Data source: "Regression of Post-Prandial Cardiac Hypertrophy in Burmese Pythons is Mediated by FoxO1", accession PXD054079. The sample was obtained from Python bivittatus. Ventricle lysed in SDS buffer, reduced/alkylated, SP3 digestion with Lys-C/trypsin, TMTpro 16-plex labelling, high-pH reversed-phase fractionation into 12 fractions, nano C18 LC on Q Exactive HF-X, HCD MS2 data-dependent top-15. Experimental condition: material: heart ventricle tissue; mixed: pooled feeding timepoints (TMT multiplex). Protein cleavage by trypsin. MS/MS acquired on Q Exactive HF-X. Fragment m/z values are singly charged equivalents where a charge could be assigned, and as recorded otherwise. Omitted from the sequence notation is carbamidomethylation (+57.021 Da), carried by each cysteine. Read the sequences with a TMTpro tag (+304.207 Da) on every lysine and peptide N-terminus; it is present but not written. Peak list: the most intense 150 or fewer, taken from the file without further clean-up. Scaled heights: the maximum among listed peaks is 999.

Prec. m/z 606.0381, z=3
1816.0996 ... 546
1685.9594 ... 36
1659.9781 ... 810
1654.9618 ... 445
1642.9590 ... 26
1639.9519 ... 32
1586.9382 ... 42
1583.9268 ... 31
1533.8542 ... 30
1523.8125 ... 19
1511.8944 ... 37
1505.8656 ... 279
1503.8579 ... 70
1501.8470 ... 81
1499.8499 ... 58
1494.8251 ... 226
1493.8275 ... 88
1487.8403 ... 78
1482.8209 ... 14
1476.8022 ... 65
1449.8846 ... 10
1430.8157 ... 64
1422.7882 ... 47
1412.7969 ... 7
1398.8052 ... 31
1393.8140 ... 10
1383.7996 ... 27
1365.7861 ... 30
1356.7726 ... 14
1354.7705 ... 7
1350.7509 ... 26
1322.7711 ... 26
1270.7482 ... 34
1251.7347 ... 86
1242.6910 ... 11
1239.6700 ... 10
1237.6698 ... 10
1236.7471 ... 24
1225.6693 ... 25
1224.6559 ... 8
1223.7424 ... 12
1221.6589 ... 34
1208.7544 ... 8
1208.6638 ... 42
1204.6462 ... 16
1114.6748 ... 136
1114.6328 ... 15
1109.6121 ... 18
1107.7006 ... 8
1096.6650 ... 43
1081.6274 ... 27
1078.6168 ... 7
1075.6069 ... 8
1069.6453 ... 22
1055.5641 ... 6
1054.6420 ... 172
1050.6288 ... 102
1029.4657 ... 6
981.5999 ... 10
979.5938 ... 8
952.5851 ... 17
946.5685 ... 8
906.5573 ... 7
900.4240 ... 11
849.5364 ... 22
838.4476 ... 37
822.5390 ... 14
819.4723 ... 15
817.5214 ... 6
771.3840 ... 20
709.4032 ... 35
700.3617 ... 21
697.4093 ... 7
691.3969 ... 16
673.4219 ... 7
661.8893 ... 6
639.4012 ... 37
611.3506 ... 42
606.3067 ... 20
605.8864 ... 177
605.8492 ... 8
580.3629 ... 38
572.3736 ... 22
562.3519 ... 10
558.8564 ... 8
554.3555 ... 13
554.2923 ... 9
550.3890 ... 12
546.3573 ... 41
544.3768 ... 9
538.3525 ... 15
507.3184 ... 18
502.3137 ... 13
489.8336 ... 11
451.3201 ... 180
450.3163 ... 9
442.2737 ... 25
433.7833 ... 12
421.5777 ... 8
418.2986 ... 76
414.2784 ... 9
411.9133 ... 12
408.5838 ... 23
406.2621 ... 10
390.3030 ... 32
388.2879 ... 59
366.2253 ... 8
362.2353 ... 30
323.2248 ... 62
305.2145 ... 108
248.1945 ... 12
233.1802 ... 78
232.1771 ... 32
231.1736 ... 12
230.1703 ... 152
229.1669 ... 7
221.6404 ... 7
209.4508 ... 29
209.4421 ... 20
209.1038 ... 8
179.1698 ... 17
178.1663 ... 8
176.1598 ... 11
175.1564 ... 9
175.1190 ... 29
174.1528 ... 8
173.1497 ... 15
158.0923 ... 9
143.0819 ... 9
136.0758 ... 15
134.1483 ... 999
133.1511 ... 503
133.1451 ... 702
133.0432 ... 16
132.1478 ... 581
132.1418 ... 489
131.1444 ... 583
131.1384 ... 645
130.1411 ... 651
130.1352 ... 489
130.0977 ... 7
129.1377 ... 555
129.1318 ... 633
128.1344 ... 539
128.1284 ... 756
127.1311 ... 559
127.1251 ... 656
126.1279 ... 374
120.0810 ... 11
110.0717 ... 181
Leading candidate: IQKEEEK (0.80); LQKEEEK (0.10)
I/L variants: identical fragment masses.
Peak annotations for the leading candidate: [(451.3201, "y1"), (580.3629, "y2"), (709.4032, "y3"), (838.4476, "y4"), (1270.7482, "y5"), (1398.8052, "y6"), (418.2986, "b1"), (546.3573, "b2"), (489.8336, "b3^2"), (1107.7006, "b4"), (554.3555, "b4^2"), (1236.7471, "b5"), (1365.7861, "b6"), (562.3519, "y2-H2O"), (691.3969, "y3-H2O"), (390.3030, "a1"), (1208.7544, "a5"), (1816.0996, "precursor"), (305.2145, "cleaved tag"), (126.1279, "tag reporter"), (127.1251, "tag reporter"), (127.1311, "tag reporter"), (128.1284, "tag reporter"), (128.1344, "tag reporter"), (129.1318, "tag reporter"), (129.1377, "tag reporter"), (130.1352, "tag reporter"), (130.1411, "tag reporter"), (131.1384, "tag reporter"), (131.1444, "tag reporter"), (132.1418, "tag reporter"), (132.1478, "tag reporter"), (133.1451, "tag reporter"), (133.1511, "tag reporter"), (134.1483, "tag reporter")]